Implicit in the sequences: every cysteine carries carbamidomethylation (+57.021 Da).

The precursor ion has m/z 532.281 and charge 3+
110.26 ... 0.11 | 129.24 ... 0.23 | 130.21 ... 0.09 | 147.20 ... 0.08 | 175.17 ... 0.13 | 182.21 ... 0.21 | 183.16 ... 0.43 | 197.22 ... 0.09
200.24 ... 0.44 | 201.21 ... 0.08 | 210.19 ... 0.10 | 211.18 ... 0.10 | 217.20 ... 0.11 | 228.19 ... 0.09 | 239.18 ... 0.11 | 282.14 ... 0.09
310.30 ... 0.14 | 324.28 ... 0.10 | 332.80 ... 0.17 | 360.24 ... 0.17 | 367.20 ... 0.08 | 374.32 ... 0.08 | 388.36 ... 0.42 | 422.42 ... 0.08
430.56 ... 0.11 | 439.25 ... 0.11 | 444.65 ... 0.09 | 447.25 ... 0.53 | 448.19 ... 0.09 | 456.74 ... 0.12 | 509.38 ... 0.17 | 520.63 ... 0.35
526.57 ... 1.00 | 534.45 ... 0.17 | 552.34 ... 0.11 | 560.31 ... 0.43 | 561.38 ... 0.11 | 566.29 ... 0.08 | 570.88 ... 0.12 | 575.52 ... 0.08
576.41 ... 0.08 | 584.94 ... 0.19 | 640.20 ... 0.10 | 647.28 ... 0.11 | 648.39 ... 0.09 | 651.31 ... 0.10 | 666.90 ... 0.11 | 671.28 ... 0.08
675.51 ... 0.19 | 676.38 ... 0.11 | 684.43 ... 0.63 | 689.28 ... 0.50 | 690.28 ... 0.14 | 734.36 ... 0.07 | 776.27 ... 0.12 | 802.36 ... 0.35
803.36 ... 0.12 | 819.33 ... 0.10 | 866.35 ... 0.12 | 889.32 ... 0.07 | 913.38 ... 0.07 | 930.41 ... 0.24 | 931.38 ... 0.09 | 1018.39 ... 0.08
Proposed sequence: QVAQTHQIEISGQR
P(correct): 99%
Molecular formula: C66H111N23O23 | Calculated monoisotopic mass: 1593.8223 Da | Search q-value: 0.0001 | Residues the ladder does not order: A3-Q4, G12-Q13
Fragment matches: 110.26 Imm-H, 175.17 y1, 200.24 a2, 210.19 b2-H2O, 228.19 b2, 282.14 b3-NH3, 360.24 y3, 388.36 b7-H2O++, 447.25 y4, 448.19 y4 iso1, 456.74 y12+++ or y8-H2O++, 509.38 b9-H2O++, 526.57 prec-H2O+++, 534.45 y9++, 560.31 y5, 561.38 y5 iso1, 584.94 y10++, 647.28 b6-H2O or b12++, 671.28 y6-H2O, 684.43 y12++, 689.28 y6, 690.28 y6 iso1, 734.36 y13++, 802.36 y7, 803.36 y7 iso1, 889.32 b8-NH3, 913.38 y8-NH3, 930.41 y8, 931.38 y8 iso1

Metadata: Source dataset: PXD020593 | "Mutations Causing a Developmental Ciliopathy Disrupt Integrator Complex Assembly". The study's record names Drosophila melanogaster and Homo sapiens. Sample conditions: strain: S2. Enzymatic digestion was performed using trypsin. Instrument for these spectra: Orbitrap Fusion. MS2 resolution: low (0.5 m/z tolerance).